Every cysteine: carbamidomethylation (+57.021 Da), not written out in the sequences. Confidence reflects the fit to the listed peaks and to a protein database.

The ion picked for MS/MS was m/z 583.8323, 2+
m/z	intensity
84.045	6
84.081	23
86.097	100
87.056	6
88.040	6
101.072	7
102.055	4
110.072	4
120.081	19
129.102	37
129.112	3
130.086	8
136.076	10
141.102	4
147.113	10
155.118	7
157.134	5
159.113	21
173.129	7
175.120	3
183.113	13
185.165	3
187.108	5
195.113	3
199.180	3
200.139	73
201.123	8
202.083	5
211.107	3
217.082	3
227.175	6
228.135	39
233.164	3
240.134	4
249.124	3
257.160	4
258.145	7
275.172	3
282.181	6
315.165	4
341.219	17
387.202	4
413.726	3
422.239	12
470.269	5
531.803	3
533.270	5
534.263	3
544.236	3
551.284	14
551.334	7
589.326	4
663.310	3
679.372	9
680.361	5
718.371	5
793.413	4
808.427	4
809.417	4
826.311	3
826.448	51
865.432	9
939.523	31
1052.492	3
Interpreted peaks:
147.113	y1
275.172	y2
422.239	y3
551.284	y4
679.372	y5
826.448	y6
413.726	y6^2
939.523	y7
470.269	y7^2
228.135	b2
341.219	b3
129.102	y1-H2O
130.086	y1-NH3
257.160	y2-H2O
258.145	y2-NH3
533.270	y4-H2O
809.417	y6-NH3
211.107	b2-NH3
87.056	a1
200.139	a2
199.180	internal-LI-CO
227.175	internal-LI
84.045	imm E-H2O
84.081	imm K-NH3
86.097	imm L/I
101.072	imm Q
102.055	imm E
120.081	imm F
Peptide: NLIFKEFQK - 0.99
Modifications: none | Molecular formula: C56H87N13O14 | Precursor error: +0.4 ppm | Share of listed intensity explained: 73% | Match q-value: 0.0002 | Protein's organism: Candida albicans | Measured neutral mass: 1165.650 Da

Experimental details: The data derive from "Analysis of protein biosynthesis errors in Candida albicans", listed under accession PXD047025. Origin (species): Candida albicans. The study develops mass spectrometry and bioinformatics pipelines to detect low-level amino acid misincorporation across the Candida albicans proteome. It compares a wild-type strain with an engineered strain that misincorporates leucine at high levels at CUG codons. Each lysate was split into 8 gel fractions, and the fractions were reinjected using exclusion lists. Sample conditions: strain: T0; genotype: wild type; material: cells; medium: YPD; time: exponential phase (OD 1.0-1.5). Protease for the digest: trypsin. Spectra from Q Exactive.